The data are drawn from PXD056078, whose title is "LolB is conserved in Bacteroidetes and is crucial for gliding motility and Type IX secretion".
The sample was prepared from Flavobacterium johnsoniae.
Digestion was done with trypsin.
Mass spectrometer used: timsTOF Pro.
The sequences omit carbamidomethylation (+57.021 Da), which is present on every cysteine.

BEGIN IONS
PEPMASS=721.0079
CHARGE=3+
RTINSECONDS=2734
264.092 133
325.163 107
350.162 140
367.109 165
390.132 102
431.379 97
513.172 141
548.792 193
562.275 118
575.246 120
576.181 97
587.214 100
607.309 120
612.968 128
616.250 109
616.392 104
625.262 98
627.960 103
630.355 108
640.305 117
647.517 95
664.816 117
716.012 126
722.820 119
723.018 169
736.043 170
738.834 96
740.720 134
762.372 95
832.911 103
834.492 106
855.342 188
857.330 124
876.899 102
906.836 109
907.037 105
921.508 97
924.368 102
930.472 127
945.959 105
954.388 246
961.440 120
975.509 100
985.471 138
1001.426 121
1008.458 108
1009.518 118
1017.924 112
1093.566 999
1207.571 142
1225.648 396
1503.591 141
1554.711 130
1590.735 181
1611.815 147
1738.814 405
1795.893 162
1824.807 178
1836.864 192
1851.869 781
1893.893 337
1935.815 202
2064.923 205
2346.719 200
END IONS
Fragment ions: 1093.566 y9; 855.342 b7; 954.388 b8 +V; 1738.814 b15; 1851.869 b16 +L
Matches:
#1 VYSMMNEVNPSKFPNLYQ	0.90
Mods: none
Error: -0.1 ppm
Measured neutral mass: 2160.002 Da
Stretches of unproven order: V1-E7, P10-N15, Y17-Q18